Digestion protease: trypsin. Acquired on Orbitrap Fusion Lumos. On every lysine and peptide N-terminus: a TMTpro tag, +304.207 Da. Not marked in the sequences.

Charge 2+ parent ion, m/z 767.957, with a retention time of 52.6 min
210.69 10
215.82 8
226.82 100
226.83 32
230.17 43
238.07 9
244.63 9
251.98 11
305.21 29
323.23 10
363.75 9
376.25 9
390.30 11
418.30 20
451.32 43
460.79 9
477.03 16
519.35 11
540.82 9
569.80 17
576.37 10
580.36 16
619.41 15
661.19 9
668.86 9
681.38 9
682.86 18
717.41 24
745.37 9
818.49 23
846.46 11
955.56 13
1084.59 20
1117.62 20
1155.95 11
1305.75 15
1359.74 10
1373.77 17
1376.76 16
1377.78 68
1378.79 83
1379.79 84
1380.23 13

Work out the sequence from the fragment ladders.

The precursor, m/z 767.957 with charge state 2+, has neutral mass 1533.899 Da.

Reading from the C-terminal end, the y series starts at water plus a proton (19.018):
y1 451.32: +432.30 = K(+304.21)
y2 580.36: +129.04 = E
y3 717.41: +137.05 = H
y4 846.46: +129.05 = E
y 1117.62: +271.16 = residues not identified by this step
Mass difference, last y ion to MH+: 417.29 = L/I with the terminal +304.21

Stepping through the b ions from the N-terminus, beginning from a proton (1.007):
b1 418.30: +417.29 = L/I with the terminal +304.21
b2 519.35: +101.05 = T
b3 576.37: +57.02 = G
b5 818.49: +242.12 = a gap that may be E + L/I, or N + Q (this step gives no order)
b6 955.56: +137.07 = H
b7 1084.59: +129.03 = E
What remains between the final b ion and the whole peptide (MH+, less water)? 432.31 = K(+304.21)

The complement of y 846.46 lies 113.08 from b 576.37: L/I

matched_peptide = LTGLEHEK; calculated_mass = 1533.901 Da. Note that the steps do not separate L from I.

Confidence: 99%
Labelled peaks: 451.32: y1 | 305.21: tag ion | 717.41: y3 | 818.49: b5 | 1084.59: b7 | 418.30: b1 | 1117.62: y7 | 580.36: y2 | 955.56: b6 | 519.35: b2 | 846.46: y4 | 390.30: a1 | 576.37: b3